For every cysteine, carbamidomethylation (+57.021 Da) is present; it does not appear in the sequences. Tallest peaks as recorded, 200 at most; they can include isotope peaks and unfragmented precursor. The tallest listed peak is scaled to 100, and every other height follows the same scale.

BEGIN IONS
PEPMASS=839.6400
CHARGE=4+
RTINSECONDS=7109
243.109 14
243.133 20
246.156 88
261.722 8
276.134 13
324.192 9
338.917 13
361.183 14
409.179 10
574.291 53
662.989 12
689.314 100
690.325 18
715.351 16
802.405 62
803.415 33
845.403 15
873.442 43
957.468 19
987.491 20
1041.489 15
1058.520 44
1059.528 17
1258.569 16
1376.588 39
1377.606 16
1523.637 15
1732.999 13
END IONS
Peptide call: VGPDTERIYDDDFFQN(deam)LDGVANALDNVDAR (prob. 0.50) / VGPDTERIYDDDFFQ(deam)NLDGVANALDNVDAR (prob. 0.25) / VGPDTERIYDDDFFQNLDGVANALDNVDAR at M+1 (prob. 0.10)
Protein match: Ubiquitin-like modifier-activating enzyme 1 (UBA1, P22314); Taxon: Homo sapiens; Measured neutral mass: 3354.531 Da
Fragment matches for the leading candidate:
| m/z | ion |
|---|---|
| 246.156 | y2 |
| 276.134 | internal FQ |
| 361.183 | y3 |
| 574.291 | y5 |
| 689.314 | y6 |
| 802.405 | y7 |
| 803.415 | y7 13C |
| 873.442 | y8 |
| 987.491 | y9 |
| 1041.489 | y10-NH3 |
| 1058.520 | y10 |
| 1059.528 | y10 13C |
| 1376.588 | b12 |
| 1523.637 | b13 |

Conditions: The sample material stems from Homo sapiens. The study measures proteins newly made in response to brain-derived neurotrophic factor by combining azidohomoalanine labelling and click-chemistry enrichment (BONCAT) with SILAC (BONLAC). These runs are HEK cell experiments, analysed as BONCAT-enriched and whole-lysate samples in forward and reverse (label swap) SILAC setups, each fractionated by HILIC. Digestion enzyme: trypsin. These are HCD spectra.